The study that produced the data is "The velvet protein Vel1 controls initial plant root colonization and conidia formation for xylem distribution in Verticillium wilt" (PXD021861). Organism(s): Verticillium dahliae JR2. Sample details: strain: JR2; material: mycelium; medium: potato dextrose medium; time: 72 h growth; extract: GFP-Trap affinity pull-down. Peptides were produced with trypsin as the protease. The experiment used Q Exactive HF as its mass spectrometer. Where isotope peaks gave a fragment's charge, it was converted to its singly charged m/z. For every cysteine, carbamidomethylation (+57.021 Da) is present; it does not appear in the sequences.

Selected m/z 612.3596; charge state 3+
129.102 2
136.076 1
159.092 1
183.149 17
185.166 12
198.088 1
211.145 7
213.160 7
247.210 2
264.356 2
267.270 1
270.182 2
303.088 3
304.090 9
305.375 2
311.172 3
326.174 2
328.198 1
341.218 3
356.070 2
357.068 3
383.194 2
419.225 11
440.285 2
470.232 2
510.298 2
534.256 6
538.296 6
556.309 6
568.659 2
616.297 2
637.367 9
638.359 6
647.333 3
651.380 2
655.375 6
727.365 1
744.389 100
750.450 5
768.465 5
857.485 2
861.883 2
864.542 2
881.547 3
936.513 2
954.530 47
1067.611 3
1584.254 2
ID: VIGAVNTIIPIPLDGSQK
How sure: 99%
Lower-ranked matches: none close
Calculated monoisotopic mass: 1834.0564 Da
Precursor mass error: +0.3 ppm
Explained intensity: 82%
Precursor neutral mass: 1834.057 Da
Residues the ladder does not order: V1-I2, N6-T7, G15-K18
Ion assignments: 419.225 y4; 534.256 y5; 647.333 y6; 744.389 y7; 857.485 y8; 954.530 y9; 1067.611 y10; 213.160 b2; 270.182 b3; 341.218 b4; 440.285 b5; 655.375 b7; 768.465 b8; 881.547 b9; 129.102 y1-H2O; 727.365 y7-NH3; 936.513 y9-H2O; 637.367 b7-H2O; 638.359 b7-NH3; 750.450 b8-H2O; 185.166 a2; 183.149 int IP-CO; 211.145 int IP; 326.174 int PLD; 383.194 int PLDG